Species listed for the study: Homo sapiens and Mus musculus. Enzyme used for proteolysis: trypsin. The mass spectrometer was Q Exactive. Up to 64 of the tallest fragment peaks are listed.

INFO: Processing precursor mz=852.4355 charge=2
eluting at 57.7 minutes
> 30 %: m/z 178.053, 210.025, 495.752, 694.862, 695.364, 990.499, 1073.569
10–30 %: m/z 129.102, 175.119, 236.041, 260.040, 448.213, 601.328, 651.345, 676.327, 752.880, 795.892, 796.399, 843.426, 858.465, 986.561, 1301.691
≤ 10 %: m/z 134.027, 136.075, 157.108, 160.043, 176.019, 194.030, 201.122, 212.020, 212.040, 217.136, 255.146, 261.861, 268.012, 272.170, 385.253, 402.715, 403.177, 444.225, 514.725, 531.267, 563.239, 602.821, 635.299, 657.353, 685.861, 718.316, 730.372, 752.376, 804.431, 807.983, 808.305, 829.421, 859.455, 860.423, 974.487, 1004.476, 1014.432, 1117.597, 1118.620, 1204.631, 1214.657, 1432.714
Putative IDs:
1) LSDSPSMKKESELPR, 99%
Calculated monoisotopic mass: 1702.8560 Da | Error: +0.3 ppm | Cleavages seen: 13 of 14 | From protein: Polymerase delta-interacting protein 3 (POLDIP3, Q9BY77) | Residues: 365-379 | Taxon: Homo sapiens
Ion assignments: 695.364: y12 2+ isotope; 694.862: y12 2+; 651.345: y11 2+; 843.426: precursor-H2O 2+; 858.465: y7; 796.399: y14 2+ isotope; 795.892: y14 2+; 986.561: y8; 1301.691: y11; 175.119: y1; 752.880: y13 2+ isotope; 601.328: y5; 272.170: y2; 730.372: y6; 385.253: y3; 752.376: y13 2+; 255.146: y2-NH3; 602.821: y10 2+; 974.487: b9; 1204.631: y10; 685.861: y12-H2O 2+; 403.177: b4; 444.225: PSMK internal; 201.122: b2; 1117.597: y9; 157.108: y1-H2O